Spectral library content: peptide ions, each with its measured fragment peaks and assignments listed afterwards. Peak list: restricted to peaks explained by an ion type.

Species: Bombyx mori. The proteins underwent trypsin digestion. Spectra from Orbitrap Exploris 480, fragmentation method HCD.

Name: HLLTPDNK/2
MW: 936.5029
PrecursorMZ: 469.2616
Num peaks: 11
110.072 100 imm(H)
129.103 89 y1-H2O
130.087 29 y1-NH3
147.114 44 y1
223.157 39 a2
244.133 8 y2-NH3
251.152 38 b2
261.157 22 y2
346.223 9 b3-H2O
447.273 5 b4-H2O
473.240 16 y4
Assignment confidence: 98%

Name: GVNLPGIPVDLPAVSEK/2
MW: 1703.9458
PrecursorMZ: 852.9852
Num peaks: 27
155.083 21 int(PG)
157.098 23 b2
169.135 3 int(PV-CO)
197.131 3 int(PV)
200.141 15 int(NL-CO)
228.136 7 int(NL)
268.167 16 int(LPG)
271.142 100 b3
312.158 8 int(PVD)
325.190 3 int(NLP)
363.191 7 y3
384.227 9 b4
425.244 8 int(IPVD)
521.277 5 b6-NH3
527.796 5 y10++
538.302 6 b6
579.320 5 int(PGIPVD)
593.334 5 int(PVDLPA)
623.394 8 a7
630.350 41 y6
651.388 11 b7
661.375 3 y13++
743.435 18 y7
858.463 9 y8
1054.586 72 y10
1224.691 5 y12
1321.746 43 y13
Assignment confidence: 99%

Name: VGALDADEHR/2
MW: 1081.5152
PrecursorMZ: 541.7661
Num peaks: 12
129.103 100 a2
157.098 19 b2
158.094 4 y1-NH3
175.120 23 y1
228.136 14 b3
312.181 8 y2
441.221 7 y3
556.253 6 y4
627.290 14 y5
742.315 25 y6
926.435 4 y8
983.468 11 y9
Assignment confidence: 99%